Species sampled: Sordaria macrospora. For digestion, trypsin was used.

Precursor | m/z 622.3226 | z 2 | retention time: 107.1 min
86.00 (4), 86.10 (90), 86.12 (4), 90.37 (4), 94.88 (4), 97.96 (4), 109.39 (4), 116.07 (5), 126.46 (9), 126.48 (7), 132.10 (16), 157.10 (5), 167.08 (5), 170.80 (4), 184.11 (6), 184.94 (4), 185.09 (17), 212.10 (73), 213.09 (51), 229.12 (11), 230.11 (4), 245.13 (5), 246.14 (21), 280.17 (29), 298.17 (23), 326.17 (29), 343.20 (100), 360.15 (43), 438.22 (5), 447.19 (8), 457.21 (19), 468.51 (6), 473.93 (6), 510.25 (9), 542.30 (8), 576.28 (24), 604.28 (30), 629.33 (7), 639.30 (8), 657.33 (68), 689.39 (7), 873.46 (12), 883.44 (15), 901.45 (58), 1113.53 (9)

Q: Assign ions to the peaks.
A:
| m/z | ion |
|---|---|
| 86.10 | imm(L/I) |
| 132.10 | y1 |
| 157.10 | a2 |
| 167.08 | b2-H2O |
| 184.11 | internal PN-CO |
| 185.09 | b2 |
| 212.10 | internal PN |
| 213.09 | internal PD |
| 229.12 | y2-NH3 |
| 245.13 | internal FP |
| 246.14 | y2 |
| 280.17 | b3-H2O |
| 298.17 | b3 |
| 326.17 | y3-NH3 |
| 343.20 | y3 |
| 360.15 | internal PDF |
| 457.21 | internal PDFP |
| 510.25 | b5 |
| 604.28 | internal PDFPF |
| 629.33 | a6 |
| 639.30 | b6-H2O |
| 657.33 | b6 |
| 883.44 | b8-H2O |
| 901.45 | b8 |

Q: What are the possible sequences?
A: SPLPDFPFPNI
Certainty: 99%
Runners-up: none